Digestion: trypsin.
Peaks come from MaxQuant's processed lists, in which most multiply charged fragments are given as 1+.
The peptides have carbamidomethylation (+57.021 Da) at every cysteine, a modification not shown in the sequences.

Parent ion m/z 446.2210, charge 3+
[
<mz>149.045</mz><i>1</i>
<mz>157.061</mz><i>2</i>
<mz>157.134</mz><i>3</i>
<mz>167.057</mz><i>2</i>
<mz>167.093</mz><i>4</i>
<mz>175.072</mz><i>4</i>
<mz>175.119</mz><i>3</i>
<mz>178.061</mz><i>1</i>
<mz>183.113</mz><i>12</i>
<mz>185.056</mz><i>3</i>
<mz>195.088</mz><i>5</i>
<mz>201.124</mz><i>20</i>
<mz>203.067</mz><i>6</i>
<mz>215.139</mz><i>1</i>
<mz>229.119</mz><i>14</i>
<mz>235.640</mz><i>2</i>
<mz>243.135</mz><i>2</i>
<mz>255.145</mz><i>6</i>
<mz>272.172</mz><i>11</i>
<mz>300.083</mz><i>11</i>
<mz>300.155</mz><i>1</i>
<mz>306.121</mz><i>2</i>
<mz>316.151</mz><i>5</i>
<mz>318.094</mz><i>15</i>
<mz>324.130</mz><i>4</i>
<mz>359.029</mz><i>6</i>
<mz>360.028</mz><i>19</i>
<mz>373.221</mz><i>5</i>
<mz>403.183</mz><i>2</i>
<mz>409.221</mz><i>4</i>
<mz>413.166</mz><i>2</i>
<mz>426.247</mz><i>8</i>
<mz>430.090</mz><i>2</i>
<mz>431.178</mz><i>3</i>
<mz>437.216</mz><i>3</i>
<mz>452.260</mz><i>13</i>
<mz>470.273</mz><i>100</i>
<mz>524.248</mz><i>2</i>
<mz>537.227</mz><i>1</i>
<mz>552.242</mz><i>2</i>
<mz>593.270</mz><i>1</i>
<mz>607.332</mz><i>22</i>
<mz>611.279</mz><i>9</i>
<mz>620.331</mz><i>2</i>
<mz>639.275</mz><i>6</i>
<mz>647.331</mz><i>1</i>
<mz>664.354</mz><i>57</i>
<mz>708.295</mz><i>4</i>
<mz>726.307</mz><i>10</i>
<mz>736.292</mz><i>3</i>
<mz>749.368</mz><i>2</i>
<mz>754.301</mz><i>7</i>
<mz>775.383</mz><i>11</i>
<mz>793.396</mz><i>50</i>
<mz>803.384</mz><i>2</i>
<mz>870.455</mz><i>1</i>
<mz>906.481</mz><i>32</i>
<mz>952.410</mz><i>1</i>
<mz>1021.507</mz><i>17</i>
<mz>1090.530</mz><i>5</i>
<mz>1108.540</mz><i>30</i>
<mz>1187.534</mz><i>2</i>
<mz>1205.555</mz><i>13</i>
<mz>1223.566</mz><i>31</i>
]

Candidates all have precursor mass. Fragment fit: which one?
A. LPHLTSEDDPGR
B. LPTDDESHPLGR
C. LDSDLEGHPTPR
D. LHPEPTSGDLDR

The answer is C. Matched b and y fragment ions: 2 for A, 2 for B, 15 for C and 2 for D.

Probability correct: 99%
Peaks accounted for:
175.119	y1
272.172	y2
373.221	y3
470.273	y4
235.640	y4++
607.332	y5
664.354	y6
793.396	y7
906.481	y8
1021.507	y9
1108.540	y10
1223.566	y11
229.119	b2
316.151	b3
431.178	b4
255.145	y2-NH3
452.260	y4-H2O
647.331	y6-NH3
775.383	y7-H2O
1090.530	y10-H2O
1205.555	y11-H2O
413.166	b4-H2O
201.124	a2
403.183	a4
167.093	GH-CO internal
175.072	DS-CO internal
185.056	DS-H2O internal
195.088	GH internal
203.067	DS internal
215.139	LE-CO internal
243.135	LE internal
300.083	DSD-H2O internal
300.155	LEG internal
306.121	EGH-H2O internal
318.094	DSD internal
324.130	EGH internal
437.216	LEGH internal